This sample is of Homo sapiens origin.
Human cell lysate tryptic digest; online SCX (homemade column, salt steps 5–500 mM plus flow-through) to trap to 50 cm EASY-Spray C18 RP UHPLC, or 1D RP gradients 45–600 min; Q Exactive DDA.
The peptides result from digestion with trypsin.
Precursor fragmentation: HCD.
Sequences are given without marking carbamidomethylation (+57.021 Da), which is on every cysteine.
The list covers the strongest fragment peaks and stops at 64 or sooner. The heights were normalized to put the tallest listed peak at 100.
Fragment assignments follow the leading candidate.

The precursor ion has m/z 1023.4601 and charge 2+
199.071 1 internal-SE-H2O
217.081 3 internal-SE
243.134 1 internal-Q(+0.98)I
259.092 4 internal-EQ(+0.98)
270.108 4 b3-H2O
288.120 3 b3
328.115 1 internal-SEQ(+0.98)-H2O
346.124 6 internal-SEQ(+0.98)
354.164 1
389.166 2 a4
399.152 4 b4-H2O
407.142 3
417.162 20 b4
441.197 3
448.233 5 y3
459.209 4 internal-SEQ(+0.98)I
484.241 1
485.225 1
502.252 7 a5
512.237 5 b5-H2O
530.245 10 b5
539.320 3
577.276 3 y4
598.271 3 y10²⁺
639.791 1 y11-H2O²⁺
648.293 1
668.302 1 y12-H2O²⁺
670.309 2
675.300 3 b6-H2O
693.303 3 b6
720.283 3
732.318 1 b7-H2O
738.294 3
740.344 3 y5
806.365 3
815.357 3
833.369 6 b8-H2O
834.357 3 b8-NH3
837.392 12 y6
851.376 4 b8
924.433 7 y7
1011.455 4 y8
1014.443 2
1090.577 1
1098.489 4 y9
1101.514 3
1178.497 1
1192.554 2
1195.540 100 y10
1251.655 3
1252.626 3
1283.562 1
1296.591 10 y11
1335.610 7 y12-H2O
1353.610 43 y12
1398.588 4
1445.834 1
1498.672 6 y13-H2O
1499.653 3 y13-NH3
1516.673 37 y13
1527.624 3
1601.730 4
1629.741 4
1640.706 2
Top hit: ASEQ(+0.98)IYGTPSSSPYECLR (prob. 0.99)
Mods: deamidation on Q4
Chemical formula: C87H132N22O33S
Error: +0.4 ppm
Intensity explained: 85%
Backbone bonds with an ion: 13 of 17
Organism: Homo sapiens
Measured neutral mass: 2044.906 Da
Stretches of unproven order: A1-E3, C16-R18
Further peaks fit a co-eluting peptide: MQM(+15.99)LEDEDDLAYAETEK/2 at m/z 1023.93, with b3 (407.14) | y11 (1283.56) | y12 (1398.59) | y13 (1527.62) | y14 (1640.71)